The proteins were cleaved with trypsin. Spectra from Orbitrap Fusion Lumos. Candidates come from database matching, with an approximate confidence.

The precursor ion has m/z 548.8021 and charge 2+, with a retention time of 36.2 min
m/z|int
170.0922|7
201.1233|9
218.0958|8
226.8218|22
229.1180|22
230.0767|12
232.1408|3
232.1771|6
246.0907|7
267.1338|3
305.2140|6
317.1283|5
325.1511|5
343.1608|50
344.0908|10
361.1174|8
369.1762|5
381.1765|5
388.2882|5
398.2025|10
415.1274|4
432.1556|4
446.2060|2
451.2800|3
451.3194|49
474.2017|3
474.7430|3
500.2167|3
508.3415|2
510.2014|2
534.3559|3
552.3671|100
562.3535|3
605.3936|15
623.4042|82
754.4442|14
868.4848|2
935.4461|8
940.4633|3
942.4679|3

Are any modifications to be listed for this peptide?
Yes. The peptide carries the following: a TMTpro tag on K7.

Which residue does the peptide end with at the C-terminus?
K = lysine.

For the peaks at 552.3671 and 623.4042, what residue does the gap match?
The difference is 71.0371, which corresponds to alanine (A), residue mass 71.0371.

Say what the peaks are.
- y1, 451.32
- y2, 552.37
- y3, 623.40
- y4, 754.44
- y5, 868.48
- b2, 229.12
- b3, 343.16
- b4, 474.20
- y2-H2O, 534.36
- y3-H2O, 605.39
- b3-H2O, 325.15
- a2, 201.12
- a4, 446.21
- internal NM-CO, 218.10
- internal DN, 230.08
- internal NM, 246.09
- internal NMA, 317.13
- internal DNM, 361.12
- internal DNMA, 432.16
- tag ion, 305.21

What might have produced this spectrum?
LDNMATK(tmtpro) (secure)